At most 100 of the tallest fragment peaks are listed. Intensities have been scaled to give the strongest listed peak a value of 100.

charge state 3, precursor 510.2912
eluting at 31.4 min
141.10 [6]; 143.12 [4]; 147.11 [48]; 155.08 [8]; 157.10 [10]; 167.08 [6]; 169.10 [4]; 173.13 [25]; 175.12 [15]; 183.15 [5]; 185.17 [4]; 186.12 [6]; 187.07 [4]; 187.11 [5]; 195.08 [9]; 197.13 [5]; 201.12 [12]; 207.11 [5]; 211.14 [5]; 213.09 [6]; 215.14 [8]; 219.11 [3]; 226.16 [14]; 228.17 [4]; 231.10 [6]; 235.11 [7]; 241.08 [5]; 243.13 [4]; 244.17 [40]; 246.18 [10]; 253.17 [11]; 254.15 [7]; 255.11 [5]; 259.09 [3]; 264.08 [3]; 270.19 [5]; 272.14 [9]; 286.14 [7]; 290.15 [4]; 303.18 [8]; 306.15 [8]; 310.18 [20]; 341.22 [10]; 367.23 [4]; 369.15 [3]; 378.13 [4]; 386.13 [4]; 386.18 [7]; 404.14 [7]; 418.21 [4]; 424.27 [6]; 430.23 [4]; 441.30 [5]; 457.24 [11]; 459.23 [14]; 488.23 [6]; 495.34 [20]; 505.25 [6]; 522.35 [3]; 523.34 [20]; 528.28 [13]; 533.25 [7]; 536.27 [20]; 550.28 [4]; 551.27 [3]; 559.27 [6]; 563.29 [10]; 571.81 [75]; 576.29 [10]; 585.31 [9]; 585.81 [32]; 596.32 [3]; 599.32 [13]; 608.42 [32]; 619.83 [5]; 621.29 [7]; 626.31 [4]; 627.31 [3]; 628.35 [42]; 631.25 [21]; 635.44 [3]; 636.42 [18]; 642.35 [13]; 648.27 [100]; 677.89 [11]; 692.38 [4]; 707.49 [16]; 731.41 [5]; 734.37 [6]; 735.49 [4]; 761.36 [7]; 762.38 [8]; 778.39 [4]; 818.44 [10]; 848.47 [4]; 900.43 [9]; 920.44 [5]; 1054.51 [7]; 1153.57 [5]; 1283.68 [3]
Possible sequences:
#1 RDNFDLRPGVIVK - near certain
Formula: C68H113N21O19; Monoisotopic mass: 1527.8522 Da; Explained intensity: 33%; Cleavages seen: 10 of 12; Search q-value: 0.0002; Species: Madurella mycetomatis
Assignments:
| m/z | ion |
|---|---|
| 147.11 | y1 |
| 228.17 | y2-H2O |
| 246.18 | y2 |
| 254.15 | internal-PGV |
| 255.11 | b2-NH3 |
| 272.14 | b2 |
| 367.23 | internal-PGVI |
| 369.15 | b3-NH3 |
| 386.18 | b3 |
| 424.27 | internal-LRPG |
| 441.30 | y8++ |
| 459.23 | b7++ |
| 505.25 | a4 |
| 533.25 | b4 |
| 536.27 | b9++ |
| 585.81 | b10++ |
| 631.25 | b5-NH3 |
| 642.35 | b11++ |
| 648.27 | b5 |
| 677.89 | y12-H2O++ |
| 761.36 | b6 |
| 900.43 | b7-NH3 |
| 1054.51 | b9-NH3 |
| 1153.57 | b10-NH3 |
| 1283.68 | b11 |

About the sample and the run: Sample: Madurella mycetomatis. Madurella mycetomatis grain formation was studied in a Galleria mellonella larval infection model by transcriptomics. The sample: strain: MM55; material: mycelia; treatment: iron limitation; time: 7 days; medium: iron-deplete yeast nitrogen base with glucose and glutamine, pH 6.5; extract: SDS lysate, FASP tryptic digest. Digestion of the proteins employed trypsin. Instrument: Q Exactive, HCD.